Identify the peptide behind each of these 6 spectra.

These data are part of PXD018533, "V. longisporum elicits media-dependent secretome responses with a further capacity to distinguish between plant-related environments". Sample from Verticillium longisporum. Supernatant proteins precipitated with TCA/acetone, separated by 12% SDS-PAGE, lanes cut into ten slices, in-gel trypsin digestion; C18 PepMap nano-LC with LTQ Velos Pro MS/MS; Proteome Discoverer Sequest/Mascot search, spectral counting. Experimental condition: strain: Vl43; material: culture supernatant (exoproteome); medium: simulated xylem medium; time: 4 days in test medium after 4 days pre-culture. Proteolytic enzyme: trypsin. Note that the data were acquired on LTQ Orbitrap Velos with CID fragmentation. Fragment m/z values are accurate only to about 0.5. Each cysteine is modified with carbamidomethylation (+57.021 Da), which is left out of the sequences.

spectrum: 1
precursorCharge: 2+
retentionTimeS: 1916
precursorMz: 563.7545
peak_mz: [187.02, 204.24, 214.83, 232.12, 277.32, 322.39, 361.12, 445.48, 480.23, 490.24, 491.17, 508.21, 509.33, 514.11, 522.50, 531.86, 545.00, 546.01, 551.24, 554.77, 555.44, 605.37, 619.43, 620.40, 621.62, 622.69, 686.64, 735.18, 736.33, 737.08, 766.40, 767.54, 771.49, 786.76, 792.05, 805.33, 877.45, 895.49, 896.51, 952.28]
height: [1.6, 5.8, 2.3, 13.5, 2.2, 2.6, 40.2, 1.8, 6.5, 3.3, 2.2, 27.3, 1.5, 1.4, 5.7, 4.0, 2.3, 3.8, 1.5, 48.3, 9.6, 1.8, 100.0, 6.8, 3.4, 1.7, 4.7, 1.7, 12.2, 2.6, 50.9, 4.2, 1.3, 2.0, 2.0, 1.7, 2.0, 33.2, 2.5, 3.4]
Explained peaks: 204.24 a2 | 232.12 b2 | 322.39 y2 | 361.12 b3 | 480.23 a4 | 490.24 b4-H2O | 508.21 b4 | 509.33 b4 isotope | 554.77 prec-H2O²⁺ | 605.37 b5 | 619.43 y5 | 620.40 y5 isotope | 766.40 y6 | 767.54 y6 isotope | 877.45 y7-H2O | 895.49 y7 | 896.51 y7 isotope
Peptide: CAEFPSLM(ox)R (99%)

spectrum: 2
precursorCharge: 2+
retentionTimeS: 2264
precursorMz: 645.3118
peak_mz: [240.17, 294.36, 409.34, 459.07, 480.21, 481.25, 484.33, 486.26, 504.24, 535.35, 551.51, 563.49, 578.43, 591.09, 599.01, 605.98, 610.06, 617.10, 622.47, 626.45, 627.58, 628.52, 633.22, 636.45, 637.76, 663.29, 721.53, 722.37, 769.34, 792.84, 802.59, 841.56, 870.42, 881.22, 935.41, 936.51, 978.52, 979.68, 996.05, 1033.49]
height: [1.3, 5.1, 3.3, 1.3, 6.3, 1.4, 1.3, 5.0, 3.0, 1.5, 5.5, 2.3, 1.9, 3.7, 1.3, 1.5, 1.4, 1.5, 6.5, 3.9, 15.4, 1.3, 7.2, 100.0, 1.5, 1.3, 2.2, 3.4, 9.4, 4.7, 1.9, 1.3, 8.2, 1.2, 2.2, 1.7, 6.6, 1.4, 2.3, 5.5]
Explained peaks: 294.36 y2 | 409.34 y3 | 480.21 y4 | 481.25 y4 isotope | 504.24 b5-NH3 | 551.51 y5 | 622.47 y6 | 636.45 prec-H2O²⁺ | 722.37 b7-NH3 | 769.34 y7 | 870.42 y8 | 978.52 b10-H2O | 979.68 b10-H2O isotope | 1033.49 y9
Peptide: QGAYTFAAADFK (99%)

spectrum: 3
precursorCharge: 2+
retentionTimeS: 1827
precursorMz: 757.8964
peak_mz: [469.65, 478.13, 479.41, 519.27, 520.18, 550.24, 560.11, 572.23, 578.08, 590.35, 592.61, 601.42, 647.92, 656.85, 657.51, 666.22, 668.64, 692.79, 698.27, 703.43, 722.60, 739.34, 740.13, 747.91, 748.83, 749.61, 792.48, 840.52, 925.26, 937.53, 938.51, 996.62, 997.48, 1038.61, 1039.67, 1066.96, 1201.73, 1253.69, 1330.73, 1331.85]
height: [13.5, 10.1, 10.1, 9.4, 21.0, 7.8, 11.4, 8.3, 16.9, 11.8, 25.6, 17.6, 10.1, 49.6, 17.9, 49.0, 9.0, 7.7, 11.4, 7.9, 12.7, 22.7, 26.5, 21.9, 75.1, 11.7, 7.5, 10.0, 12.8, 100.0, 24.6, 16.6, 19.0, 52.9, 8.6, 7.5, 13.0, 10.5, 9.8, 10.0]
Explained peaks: 519.27 y5 | 550.24 a5 | 590.35 y6 | 601.42 y11²⁺ | 656.85 y12-H2O²⁺ | 666.22 y12²⁺ | 703.43 y7 | 722.60 y13²⁺ | 748.83 prec-H2O²⁺ | 840.52 y8 | 937.53 y9 | 938.51 y9 isotope | 996.62 b9 | 1038.61 y10 | 1039.67 y10 isotope | 1201.73 y11 | 1253.69 b12 | 1330.73 y12 | 1331.85 y12 isotope
Peptide: AIEYTPHIATGVDK (99%)

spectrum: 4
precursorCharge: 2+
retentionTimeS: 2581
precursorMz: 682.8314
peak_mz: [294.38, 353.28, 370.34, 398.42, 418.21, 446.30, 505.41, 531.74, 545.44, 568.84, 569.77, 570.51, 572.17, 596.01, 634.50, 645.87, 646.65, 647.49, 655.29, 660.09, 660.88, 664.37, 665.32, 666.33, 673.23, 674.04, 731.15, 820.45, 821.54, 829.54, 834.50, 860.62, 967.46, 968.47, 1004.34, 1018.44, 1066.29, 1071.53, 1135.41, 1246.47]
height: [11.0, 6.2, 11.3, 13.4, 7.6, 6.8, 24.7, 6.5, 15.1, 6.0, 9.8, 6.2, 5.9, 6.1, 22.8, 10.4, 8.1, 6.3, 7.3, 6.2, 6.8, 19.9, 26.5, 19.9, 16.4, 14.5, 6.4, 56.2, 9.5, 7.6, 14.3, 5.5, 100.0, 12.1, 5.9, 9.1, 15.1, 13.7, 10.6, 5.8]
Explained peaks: 370.34 a5 | 398.42 b5 | 418.21 y4 | 505.41 y5 | 545.44 b6 | 569.77 y10²⁺ | 634.50 y6 | 820.45 y7 | 821.54 y7 isotope | 860.62 b8 | 967.46 y8 | 968.47 y8 isotope | 1018.44 b10 | 1066.29 y9
Peptide: LGGAVFWESAGDR (99%)

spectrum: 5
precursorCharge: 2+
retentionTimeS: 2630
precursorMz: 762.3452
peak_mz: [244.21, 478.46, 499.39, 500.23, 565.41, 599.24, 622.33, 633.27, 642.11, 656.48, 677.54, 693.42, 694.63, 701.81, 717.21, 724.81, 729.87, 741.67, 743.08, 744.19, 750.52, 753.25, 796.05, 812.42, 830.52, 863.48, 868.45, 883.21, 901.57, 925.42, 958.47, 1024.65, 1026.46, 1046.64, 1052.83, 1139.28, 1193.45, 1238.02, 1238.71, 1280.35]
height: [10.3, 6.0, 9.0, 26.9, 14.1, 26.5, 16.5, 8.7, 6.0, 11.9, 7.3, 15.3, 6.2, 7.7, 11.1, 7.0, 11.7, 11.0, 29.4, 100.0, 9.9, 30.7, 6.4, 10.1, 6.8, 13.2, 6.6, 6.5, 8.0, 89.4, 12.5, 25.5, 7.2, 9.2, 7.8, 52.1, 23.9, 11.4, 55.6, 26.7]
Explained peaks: 244.21 y2 | 478.46 y4 | 500.23 b4 | 599.24 b5 | 656.48 b6 | 753.25 y6 | 925.42 y8 | 1024.65 y9 | 1046.64 b9 | 1139.28 y10 | 1193.45 b10 | 1238.71 y11 | 1280.35 b11
Peptide: VWVDVGDDCFSPK (99%)

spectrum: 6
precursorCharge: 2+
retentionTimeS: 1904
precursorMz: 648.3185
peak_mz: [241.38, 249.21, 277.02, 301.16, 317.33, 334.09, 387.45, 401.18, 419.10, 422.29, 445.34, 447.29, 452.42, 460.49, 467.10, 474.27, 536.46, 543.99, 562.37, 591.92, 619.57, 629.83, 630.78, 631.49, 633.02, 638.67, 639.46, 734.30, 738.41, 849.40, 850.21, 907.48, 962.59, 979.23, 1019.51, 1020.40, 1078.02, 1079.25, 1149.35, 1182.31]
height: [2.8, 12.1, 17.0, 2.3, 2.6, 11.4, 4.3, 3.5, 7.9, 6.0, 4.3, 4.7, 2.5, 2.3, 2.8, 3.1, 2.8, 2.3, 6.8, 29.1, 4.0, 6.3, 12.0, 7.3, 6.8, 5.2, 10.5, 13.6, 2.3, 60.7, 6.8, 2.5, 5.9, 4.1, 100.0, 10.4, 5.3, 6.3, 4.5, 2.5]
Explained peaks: 249.21 a2 | 277.02 b2 | 317.33 y3 | 334.09 b3 | 445.34 y4 | 447.29 b4 | 562.37 b5 | 591.92 y10²⁺ | 639.46 prec-H2O²⁺ | 734.30 y6 | 849.40 y7 | 850.21 y7 isotope | 1019.51 y9 | 1020.40 y9 isotope | 1149.35 b10
Peptide: IYGIDCEQVAK (99%)